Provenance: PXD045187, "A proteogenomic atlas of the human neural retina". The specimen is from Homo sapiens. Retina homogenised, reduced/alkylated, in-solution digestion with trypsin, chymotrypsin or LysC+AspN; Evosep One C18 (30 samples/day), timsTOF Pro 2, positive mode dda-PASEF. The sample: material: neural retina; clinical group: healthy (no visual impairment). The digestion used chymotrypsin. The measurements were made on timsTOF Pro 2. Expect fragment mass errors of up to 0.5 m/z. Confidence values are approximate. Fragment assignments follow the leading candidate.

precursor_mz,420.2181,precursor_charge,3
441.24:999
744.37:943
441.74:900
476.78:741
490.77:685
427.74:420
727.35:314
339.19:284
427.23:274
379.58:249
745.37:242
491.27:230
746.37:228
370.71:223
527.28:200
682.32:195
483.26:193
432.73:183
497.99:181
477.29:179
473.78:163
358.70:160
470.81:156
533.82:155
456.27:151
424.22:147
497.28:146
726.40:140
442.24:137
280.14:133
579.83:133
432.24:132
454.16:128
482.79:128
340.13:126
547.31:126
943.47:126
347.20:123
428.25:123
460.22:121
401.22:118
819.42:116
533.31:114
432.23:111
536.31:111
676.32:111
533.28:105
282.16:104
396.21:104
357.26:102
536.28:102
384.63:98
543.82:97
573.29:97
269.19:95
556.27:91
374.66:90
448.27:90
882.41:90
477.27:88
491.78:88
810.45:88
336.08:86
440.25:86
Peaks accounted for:
- b8^2, 441.24
- b9^2, 490.77
- y4-H2O, 497.28
- b5, 533.31
- b10^2, 547.31
- y6, 726.40
- b7, 744.37
- b7 M+1, 745.37
First choice: TSKSEPNHVIF [99%]
Chemical formula: C56H87N15O18; Share of listed intensity explained: 26%; Backbone bonds with an ion: 5 of 10; Observed mass: 1257.632 Da